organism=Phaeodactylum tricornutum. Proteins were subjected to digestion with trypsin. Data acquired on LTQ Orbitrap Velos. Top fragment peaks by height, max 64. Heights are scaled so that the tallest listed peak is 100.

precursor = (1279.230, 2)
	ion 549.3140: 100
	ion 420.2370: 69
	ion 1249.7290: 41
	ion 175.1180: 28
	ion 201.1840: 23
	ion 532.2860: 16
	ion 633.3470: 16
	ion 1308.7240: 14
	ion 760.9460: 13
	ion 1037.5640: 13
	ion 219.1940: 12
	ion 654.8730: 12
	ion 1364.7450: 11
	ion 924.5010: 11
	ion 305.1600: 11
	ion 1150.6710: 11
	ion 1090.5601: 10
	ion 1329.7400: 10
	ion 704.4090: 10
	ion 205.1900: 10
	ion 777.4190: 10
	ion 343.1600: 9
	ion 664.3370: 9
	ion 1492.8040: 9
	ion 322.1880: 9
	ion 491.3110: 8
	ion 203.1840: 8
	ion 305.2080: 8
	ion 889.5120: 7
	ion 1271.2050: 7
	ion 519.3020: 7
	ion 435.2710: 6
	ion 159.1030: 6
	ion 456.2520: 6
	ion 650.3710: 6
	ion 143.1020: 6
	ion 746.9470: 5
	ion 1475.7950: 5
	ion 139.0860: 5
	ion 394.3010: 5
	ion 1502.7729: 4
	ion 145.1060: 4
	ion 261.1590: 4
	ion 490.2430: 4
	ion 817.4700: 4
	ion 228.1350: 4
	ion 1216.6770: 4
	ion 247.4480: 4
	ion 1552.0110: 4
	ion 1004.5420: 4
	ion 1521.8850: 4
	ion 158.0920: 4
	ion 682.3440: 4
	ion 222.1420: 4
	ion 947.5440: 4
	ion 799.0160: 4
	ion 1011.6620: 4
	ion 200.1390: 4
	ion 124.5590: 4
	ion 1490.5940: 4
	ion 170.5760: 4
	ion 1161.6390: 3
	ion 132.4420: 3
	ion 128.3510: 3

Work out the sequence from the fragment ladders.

The precursor at m/z 1279.230, charge 2+, has a neutral mass of 2556.445 Da.

y ladder from the C-terminus, baseline water + proton = 19.018:
y1 175.1180: +156.1002 = R
y2 322.1880: +147.0700 = F
y3 435.2710: +113.0830 = L/I
y4 549.3140: +114.0430 = N
y5 664.3370: +115.0230 = D
y6 777.4190: +113.0820 = L/I
y7 924.5010: +147.0820 = F
y9 1150.6710: +226.1700 = a mass that would fit L/I + L/I
y10 1249.7290: +99.0580 = V
y11 1364.7450: +115.0160 = D
y12 1492.8040: +128.0590 = Q
Final y -> MH+: 1064.65 = an unresolved gap

b ladder as read from the N-terminus, with a proton (1.007) as the base:
b1 420.2370: +419.2297 = D with the terminal +304.21
b2 519.3020: +99.0650 = V
b3 633.3470: +114.0450 = N
b(n) 1308.7240: +675.3770 = an unresolved gap

Across the two ladders, b 633.3470 to the complement of y 1492.8040: 432.31 = K(+304.21)

Reading, N- to C-terminus: (+304.21)-DVNK(+304.21)QDV[226.1700 Da]FLDNLFR (unresolved stretches are given as masses). Leu and Ile weigh the same, so both are written L.

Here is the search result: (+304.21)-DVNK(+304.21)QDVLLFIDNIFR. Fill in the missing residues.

226.1700: LL, 226.168 by calculation
The peptide's calculated mass is 2556.453 Da.

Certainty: 0.99
Peak identities:
  158.0920 y1-NH3
  175.1180 y1
  200.1390 internal NI-CO
  228.1350 internal NI
  261.1590 internal LF
  305.1600 y2-NH3
  305.2080 whole tag
  322.1880 y2
  343.1600 internal QDV
  420.2370 b1
  435.2710 y3
  491.3110 a2
  519.3020 b2
  532.2860 y4-NH3
  549.3140 y4
  633.3470 b3
  664.3370 y5
  760.9460 b8++
  777.4190 y6
  817.4700 b9++
  924.5010 y7
  947.5440 b11++
  1037.5640 y8
  1150.6710 y9
  1249.7290 y10
  1308.7240 b6
  1364.7450 y11
  1475.7950 y12-NH3
  1492.8040 y12